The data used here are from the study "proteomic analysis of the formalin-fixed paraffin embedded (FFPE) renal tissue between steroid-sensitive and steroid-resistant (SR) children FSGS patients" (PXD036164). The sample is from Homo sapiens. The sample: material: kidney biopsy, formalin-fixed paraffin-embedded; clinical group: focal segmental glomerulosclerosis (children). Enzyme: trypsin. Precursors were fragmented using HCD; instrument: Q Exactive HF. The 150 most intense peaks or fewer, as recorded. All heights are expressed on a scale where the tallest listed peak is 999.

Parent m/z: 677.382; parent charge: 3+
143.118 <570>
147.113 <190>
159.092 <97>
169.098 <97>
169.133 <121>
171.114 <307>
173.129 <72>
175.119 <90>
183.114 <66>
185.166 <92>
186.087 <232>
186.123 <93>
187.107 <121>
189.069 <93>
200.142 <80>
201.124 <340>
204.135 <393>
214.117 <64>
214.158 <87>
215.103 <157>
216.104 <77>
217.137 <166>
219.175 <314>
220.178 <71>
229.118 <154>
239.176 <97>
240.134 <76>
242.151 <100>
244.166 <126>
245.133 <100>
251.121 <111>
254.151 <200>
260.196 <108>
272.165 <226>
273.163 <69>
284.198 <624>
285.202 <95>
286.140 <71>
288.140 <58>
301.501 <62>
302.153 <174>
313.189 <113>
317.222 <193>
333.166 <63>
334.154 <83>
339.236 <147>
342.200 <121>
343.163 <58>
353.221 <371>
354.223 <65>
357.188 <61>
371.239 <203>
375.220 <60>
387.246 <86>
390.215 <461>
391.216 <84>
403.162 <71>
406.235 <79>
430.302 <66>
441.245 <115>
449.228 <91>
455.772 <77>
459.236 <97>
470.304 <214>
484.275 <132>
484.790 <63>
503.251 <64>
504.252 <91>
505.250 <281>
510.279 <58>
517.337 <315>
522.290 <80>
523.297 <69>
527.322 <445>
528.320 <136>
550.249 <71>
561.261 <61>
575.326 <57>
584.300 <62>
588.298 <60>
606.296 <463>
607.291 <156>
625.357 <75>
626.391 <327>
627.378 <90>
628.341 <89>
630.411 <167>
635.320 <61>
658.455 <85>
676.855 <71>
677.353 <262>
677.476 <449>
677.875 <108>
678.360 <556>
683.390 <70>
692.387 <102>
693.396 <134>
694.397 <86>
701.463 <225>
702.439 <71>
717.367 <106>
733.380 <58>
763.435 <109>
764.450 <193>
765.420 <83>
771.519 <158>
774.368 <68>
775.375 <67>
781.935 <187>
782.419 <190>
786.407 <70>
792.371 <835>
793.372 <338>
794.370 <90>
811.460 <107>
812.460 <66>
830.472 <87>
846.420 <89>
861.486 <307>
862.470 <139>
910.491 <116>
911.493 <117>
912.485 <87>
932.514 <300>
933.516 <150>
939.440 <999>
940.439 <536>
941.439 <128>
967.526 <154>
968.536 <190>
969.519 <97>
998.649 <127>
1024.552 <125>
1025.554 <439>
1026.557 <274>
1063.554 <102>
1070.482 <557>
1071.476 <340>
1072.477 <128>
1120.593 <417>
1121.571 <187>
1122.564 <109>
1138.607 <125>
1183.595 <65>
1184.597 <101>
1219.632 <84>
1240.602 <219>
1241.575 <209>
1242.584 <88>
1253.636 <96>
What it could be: {"(cam)-ITVVGVGQVGMAC(cam)AISILGK": "very likely"}
Modifications: carbamidomethylation on the N-terminus and carbamidomethylation on C13; Molecular formula: C88H156N24O26S2; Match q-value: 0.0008; Source protein: L-lactate dehydrogenase B chain (LDHB, P07195); Precursor neutral mass: 2029.124 Da
Annotation: 143.118 -> a1 | 147.113 -> y1 | 171.114 -> b1 | 187.107 -> y2-NH3 | 204.135 -> y2 | 244.166 -> a2 | 254.151 -> b2-H2O | 272.165 -> b2 | 284.198 -> internal-ILG | 285.202 -> internal-ILG 13C | 288.140 -> internal-VGM | 313.189 -> internal-VGVG | 317.222 -> y3 | 353.221 -> b3-H2O | 354.223 -> b3-H2O 13C | 430.302 -> y4 | 470.304 -> b4 | 517.337 -> y5 | 527.322 -> b5 | 626.391 -> b6 | 630.411 -> y6 | 701.463 -> y7 | 811.460 -> b8 | 812.460 -> b8 13C | 861.486 -> y8 | 932.514 -> y9 | 933.516 -> y9 13C | 1063.554 -> y10 | 1120.593 -> y11 | 1219.632 -> y12